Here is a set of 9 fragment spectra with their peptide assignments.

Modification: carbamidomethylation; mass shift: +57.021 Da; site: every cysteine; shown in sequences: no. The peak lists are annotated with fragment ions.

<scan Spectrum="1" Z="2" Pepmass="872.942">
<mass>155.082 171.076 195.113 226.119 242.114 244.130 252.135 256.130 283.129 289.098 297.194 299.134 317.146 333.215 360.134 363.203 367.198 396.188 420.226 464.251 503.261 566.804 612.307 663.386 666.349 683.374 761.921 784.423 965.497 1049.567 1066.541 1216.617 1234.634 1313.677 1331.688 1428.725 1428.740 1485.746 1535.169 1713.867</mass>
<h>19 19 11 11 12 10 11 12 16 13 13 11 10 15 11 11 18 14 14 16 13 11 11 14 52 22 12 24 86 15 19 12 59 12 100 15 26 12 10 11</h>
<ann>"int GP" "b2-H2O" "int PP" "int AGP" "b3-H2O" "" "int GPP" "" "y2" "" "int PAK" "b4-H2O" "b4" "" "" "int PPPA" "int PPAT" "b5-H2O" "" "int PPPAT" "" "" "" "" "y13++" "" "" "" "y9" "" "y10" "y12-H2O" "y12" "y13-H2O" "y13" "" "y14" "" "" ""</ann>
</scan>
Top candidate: TSAGPPPATPAKEGSLTY (90%)
Mods: none | Share of listed intensity explained: 69% | Bond coverage: 6 of 17 | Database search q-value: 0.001 | Protein: Letm1 RBD domain-containing protein (CELE_F30F8.9, Q8I4K3)

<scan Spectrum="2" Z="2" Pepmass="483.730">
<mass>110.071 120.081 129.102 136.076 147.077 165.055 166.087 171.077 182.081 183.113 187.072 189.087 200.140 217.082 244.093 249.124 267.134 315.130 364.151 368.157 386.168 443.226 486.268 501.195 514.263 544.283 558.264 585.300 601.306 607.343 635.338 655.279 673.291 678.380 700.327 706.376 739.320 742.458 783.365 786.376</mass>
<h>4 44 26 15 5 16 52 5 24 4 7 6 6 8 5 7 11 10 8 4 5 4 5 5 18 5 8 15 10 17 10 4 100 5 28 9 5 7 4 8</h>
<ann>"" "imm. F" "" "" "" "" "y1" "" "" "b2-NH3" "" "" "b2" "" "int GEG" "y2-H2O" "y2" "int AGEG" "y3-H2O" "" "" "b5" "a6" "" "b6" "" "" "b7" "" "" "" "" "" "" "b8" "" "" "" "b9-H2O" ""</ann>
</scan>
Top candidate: KAGEGAADTF (99%)
Mods: none | Share of listed intensity explained: 41% | Bond coverage: 6 of 9 | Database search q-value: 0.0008 | Protein: Hyaluronan/mRNA-binding protein domain-containing protein (vig-1, H2KYR1)

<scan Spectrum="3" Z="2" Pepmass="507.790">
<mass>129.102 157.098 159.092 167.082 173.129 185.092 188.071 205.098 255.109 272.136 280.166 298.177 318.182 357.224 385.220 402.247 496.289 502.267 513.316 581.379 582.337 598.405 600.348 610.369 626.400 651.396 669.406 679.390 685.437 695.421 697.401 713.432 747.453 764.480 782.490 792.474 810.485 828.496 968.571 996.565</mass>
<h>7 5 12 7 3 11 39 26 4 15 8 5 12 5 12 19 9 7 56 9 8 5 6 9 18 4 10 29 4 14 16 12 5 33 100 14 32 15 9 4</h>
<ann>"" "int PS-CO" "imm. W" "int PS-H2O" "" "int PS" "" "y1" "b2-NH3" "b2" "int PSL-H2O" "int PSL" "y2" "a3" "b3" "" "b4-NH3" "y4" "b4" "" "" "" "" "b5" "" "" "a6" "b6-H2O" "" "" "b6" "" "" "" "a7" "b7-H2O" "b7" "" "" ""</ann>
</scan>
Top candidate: RDIKPSLW (99%)
Mods: none | Share of listed intensity explained: 65% | Bond coverage: 6 of 7 | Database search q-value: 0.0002 | Protein: Uncharacterized protein R144.12 (R144.12, Q629J5)

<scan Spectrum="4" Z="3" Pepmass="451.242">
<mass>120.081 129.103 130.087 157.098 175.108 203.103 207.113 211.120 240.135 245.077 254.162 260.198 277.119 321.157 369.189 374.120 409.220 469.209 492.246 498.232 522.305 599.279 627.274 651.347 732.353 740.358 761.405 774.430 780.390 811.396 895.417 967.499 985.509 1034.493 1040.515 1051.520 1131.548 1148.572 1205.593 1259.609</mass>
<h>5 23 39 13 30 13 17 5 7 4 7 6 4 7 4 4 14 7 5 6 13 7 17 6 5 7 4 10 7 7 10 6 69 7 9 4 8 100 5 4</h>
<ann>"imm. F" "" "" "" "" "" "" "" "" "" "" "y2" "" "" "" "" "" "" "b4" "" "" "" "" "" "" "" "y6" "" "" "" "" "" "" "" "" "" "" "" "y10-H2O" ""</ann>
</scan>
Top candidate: KSFEVDEEKKL (85%)
Mods: none | Share of listed intensity explained: 5% | Bond coverage: 3 of 10 | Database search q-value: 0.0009 | Protein: Small ribosomal subunit protein eS6 (rps-6, Q9NEN6)

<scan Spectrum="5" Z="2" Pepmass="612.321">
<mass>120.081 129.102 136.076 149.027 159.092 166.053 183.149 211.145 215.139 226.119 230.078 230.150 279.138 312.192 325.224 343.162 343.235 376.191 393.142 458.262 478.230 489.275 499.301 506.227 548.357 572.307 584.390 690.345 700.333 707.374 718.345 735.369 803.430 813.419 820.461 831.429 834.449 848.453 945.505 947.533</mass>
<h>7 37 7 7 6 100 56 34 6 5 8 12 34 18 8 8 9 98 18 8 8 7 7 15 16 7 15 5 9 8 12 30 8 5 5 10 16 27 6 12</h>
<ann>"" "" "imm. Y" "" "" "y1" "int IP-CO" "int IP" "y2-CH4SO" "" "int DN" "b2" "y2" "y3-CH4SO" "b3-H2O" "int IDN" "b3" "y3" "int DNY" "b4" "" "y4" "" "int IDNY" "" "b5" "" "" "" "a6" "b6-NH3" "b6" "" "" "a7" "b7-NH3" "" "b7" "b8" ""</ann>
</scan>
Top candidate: TKIDNYIPIM(+15.99) (99%)
Mods: oxidation on M10 | Share of listed intensity explained: 77% | Bond coverage: 8 of 9 | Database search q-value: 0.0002 | Protein: V-type proton ATPase subunit (vha-16, Q95YD5)

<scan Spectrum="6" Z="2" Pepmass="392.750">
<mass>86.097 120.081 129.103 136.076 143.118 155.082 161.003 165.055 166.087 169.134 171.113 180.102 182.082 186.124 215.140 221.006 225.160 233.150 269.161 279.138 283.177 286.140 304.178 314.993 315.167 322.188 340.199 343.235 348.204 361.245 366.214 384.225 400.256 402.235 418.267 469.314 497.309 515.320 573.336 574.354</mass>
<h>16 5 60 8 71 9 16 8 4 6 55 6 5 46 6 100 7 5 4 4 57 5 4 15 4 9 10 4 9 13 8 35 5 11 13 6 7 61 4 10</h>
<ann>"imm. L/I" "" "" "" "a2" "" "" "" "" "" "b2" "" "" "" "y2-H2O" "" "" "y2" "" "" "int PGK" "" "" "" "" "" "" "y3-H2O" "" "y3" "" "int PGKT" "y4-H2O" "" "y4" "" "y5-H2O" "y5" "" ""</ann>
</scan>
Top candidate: GLVPGKTL (99%)
Mods: none | Share of listed intensity explained: 48% | Bond coverage: 5 of 7 | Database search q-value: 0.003 | Protein: 32 kDa beta-galactoside-binding lectin lec-3 (lec-3, Q09581)

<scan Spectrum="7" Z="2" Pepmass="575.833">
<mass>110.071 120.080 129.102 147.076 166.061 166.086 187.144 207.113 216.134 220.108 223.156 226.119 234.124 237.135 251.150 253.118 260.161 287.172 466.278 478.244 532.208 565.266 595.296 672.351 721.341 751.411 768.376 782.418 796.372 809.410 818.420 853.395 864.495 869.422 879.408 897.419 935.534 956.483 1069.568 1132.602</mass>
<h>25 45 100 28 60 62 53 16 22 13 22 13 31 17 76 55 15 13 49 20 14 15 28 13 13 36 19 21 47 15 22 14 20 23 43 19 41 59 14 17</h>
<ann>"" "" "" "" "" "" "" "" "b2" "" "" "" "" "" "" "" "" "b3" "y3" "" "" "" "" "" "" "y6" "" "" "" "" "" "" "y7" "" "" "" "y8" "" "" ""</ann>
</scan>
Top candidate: SKAIAVDKRY (85%)
Mods: none | Share of listed intensity explained: 15% | Bond coverage: 4 of 9 | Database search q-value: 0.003

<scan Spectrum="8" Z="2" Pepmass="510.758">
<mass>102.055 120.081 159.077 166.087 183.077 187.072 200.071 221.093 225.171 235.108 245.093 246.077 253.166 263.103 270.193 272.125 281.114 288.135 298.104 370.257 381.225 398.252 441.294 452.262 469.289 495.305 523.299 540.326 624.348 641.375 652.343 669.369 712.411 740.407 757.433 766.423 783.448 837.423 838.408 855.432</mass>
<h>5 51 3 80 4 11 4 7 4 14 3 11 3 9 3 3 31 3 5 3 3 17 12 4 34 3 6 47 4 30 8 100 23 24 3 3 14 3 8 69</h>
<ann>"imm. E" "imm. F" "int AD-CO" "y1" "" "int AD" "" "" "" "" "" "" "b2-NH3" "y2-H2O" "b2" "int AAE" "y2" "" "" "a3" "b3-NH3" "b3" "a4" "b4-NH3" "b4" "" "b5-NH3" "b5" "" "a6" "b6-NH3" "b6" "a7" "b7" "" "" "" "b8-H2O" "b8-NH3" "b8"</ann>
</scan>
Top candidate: RIQAAEADF (99%)
Mods: none | Share of listed intensity explained: 88% | Bond coverage: 7 of 8 | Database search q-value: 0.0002 | Protein: Small ribosomal subunit protein eS4 (rps-4, Q9N3X2)

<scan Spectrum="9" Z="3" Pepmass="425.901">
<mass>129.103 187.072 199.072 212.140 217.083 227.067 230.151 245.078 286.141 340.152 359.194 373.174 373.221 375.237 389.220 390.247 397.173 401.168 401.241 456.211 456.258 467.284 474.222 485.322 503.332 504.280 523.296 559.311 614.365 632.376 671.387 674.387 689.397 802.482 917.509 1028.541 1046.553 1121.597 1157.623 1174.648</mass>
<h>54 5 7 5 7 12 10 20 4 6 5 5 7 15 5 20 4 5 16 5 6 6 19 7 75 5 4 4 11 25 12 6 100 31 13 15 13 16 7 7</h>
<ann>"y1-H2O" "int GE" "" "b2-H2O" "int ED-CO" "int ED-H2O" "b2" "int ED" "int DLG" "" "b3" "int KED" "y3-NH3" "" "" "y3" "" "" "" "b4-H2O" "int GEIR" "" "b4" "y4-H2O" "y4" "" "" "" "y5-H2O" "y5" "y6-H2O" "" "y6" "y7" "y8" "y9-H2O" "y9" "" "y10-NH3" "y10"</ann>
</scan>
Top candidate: TKEDLGEIRSK (99%)
Mods: none | Share of listed intensity explained: 84% | Bond coverage: 8 of 10 | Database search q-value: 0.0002 | Protein: Large ribosomal subunit protein uL10 (rplp-0, Q93572)

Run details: This one is from Caenorhabditis elegans. Enzymatic digestion was performed using chymotrypsin.